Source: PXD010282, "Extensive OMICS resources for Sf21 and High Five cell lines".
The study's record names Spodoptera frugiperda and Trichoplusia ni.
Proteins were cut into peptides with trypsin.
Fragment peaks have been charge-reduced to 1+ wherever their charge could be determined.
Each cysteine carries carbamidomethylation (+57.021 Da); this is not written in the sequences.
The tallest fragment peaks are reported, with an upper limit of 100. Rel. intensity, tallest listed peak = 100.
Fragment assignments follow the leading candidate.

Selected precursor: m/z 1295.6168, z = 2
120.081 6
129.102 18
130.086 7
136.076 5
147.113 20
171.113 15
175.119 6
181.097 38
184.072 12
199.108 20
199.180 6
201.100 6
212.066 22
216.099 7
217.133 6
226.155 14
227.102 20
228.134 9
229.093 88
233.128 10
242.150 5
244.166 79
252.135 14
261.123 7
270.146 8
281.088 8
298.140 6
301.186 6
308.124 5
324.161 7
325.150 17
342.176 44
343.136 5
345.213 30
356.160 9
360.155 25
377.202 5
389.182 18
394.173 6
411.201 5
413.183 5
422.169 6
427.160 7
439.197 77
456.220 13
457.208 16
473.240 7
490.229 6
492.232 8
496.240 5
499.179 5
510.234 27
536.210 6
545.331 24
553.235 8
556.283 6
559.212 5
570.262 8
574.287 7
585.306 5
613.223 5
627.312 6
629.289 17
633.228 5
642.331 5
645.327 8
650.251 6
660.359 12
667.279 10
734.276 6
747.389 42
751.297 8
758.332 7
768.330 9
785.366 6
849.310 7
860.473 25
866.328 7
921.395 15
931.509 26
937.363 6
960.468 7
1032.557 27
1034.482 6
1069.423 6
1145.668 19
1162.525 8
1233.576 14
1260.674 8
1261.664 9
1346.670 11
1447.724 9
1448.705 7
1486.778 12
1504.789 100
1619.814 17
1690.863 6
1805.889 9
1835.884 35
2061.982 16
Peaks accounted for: y14 (1504.789), b2 (229.093), y2 (244.166), b4-NH3 (439.197), b3 (342.176), y7 (747.389), internal TP-H2O (181.097), y3 (345.213), y10 (1032.557), y9 (931.509), internal DPF (360.155), y8 (860.473), y5 (545.331), b2-NH3 (212.066), internal TP (199.108), y1 (147.113), y1-H2O (129.102), y15 (1619.814), b3-NH3 (325.150), internal TP-CO (171.113), y2-H2O (226.155), b4 (456.220), y14-H2O (1486.778), y6 (660.359), b6-NH3 (667.279), y17 (1805.889), b7-NH3 (768.330), internal NL (228.134), y12 (1260.674), b5-NH3 (553.235), b5 (570.262), internal PFDLTA (645.327), internal PFDL (473.240), y1-NH3 (130.086), internal NT (216.099), internal PFDLT (574.287), a2 (201.100), y16 (1690.863), immonium F (120.081), b10-NH3 (1069.423), internal NNN (343.136)
Possible peptides:
* NNLNNNTDADPFDLTALSDSLTPK [high, 99%]
Formula: C109H172N30O43
Error: -0.2 ppm
Backbone bonds with an ion: 18 of 23
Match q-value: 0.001